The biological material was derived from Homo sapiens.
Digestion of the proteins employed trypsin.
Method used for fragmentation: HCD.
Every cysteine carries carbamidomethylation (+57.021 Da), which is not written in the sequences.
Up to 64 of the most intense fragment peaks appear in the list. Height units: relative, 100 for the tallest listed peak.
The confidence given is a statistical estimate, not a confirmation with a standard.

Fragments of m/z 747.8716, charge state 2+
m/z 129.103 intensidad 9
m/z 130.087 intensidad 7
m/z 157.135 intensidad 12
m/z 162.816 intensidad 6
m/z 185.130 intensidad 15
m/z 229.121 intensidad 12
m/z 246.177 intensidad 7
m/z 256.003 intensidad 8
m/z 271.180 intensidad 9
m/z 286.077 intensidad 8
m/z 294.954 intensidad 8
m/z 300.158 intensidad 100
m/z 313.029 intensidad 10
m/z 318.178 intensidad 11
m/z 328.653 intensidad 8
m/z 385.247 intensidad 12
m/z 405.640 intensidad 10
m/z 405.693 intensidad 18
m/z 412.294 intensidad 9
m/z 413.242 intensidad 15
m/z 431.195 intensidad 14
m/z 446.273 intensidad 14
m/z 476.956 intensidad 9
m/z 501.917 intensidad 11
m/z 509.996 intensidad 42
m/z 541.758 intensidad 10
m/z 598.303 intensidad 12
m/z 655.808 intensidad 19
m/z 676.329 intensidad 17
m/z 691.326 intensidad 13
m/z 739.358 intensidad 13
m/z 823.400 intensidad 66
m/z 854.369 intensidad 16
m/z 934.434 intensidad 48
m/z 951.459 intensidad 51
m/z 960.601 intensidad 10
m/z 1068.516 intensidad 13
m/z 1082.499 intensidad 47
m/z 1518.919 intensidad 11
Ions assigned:
- 318.178: y3 +GNK
- 446.273: y4 +K
- 676.329: y6 +DD
- 823.400: y7 +F
- 951.459: y8 +Q
- 1082.499: y9 +M
- 541.758: y9++
- 598.303: y10++ +L
- 655.808: y11++ +D
- 691.326: y12++ +A
- 185.130: b2 +IA
- 300.158: b3 +D
- 413.242: b4 +L
- 934.434: b8
- 129.103: y1-H2O
- 130.087: y1-NH3
- 157.135: a2
- 385.247: a4
- 739.358: precursor-NH3++
- 229.121: int. DL
- 431.195: int. ADLM
Peptide: IADLMQFDDKGNK, probability 99%
Modifications: none; Elemental formula: C64H103N17O22S; Matched intensity: 71%; Backbone bonds with an ion: 10 of 12; Source protein: Rho GTPase-activating protein 19 (ARHGAP19, Q14CB8); Measured neutral mass: 1493.729 Da; Residues the ladder does not order: G11-K13